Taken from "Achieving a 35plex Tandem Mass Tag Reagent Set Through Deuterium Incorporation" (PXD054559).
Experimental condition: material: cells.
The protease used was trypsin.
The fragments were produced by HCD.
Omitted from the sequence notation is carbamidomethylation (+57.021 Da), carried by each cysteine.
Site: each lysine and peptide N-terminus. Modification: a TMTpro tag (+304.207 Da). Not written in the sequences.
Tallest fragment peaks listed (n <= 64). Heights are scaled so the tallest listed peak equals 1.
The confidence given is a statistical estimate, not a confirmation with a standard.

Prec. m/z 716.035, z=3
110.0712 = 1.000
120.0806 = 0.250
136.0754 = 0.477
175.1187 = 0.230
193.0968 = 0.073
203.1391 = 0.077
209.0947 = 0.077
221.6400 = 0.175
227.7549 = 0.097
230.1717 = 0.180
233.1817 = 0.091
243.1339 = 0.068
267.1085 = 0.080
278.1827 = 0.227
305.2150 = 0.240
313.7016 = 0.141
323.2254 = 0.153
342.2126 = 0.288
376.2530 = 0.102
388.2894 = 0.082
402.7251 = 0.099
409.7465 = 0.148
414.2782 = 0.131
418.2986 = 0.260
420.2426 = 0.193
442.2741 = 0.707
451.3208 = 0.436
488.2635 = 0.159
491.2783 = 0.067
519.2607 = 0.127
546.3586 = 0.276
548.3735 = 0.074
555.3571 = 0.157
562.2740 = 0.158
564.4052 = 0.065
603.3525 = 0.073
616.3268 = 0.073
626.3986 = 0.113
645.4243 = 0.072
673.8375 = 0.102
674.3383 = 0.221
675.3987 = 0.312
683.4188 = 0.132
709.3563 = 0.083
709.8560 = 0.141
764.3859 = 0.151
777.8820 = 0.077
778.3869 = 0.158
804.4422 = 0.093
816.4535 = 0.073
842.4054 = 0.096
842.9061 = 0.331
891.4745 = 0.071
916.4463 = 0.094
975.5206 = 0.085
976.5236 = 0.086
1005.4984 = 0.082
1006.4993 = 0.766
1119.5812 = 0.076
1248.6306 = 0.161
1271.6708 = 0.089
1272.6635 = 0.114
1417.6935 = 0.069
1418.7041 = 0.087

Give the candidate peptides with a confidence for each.
HLAGYEQQDAHEFLIA (0.99)

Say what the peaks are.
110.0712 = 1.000 imm H
120.0806 = 0.250 imm F
136.0754 = 0.477 imm Y
175.1187 = 0.230 n/a
193.0968 = 0.073 n/a
203.1391 = 0.077 y2+
209.0947 = 0.077 n/a
221.6400 = 0.175 b1++
227.7549 = 0.097 n/a
230.1717 = 0.180 n/a
233.1817 = 0.091 n/a
243.1339 = 0.068 n/a
267.1085 = 0.080 internal HE
278.1827 = 0.227 b2++
305.2150 = 0.240 intact tag
313.7016 = 0.141 b3++
323.2254 = 0.153 n/a
342.2126 = 0.288 b4++
376.2530 = 0.102 n/a
388.2894 = 0.082 n/a
402.7251 = 0.099 n/a
409.7465 = 0.148 n/a
414.2782 = 0.131 a1+
418.2986 = 0.260 n/a
420.2426 = 0.193 n/a
442.2741 = 0.707 b1+
451.3208 = 0.436 n/a
488.2635 = 0.159 b6++
491.2783 = 0.067 n/a
519.2607 = 0.127 n/a
546.3586 = 0.276 n/a
548.3735 = 0.074 n/a
555.3571 = 0.157 b2+
562.2740 = 0.158 n/a
564.4052 = 0.065 n/a
603.3525 = 0.073 n/a
616.3268 = 0.073 b8++
626.3986 = 0.113 b3+
645.4243 = 0.072 n/a
673.8375 = 0.102 b9++
674.3383 = 0.221 n/a
675.3987 = 0.312 n/a
683.4188 = 0.132 b4+
709.3563 = 0.083 b10++
709.8560 = 0.141 b10++ M+1
764.3859 = 0.151 n/a
777.8820 = 0.077 b11++
778.3869 = 0.158 n/a
804.4422 = 0.093 n/a
816.4535 = 0.073 n/a
842.4054 = 0.096 b12++
842.9061 = 0.331 n/a
891.4745 = 0.071 n/a
916.4463 = 0.094 n/a
975.5206 = 0.085 b6+
976.5236 = 0.086 b6+ M+1
1005.4984 = 0.082 n/a
1006.4993 = 0.766 n/a
1119.5812 = 0.076 n/a
1248.6306 = 0.161 n/a
1271.6708 = 0.089 n/a
1272.6635 = 0.114 n/a
1417.6935 = 0.069 b10+
1418.7041 = 0.087 b10+ M+1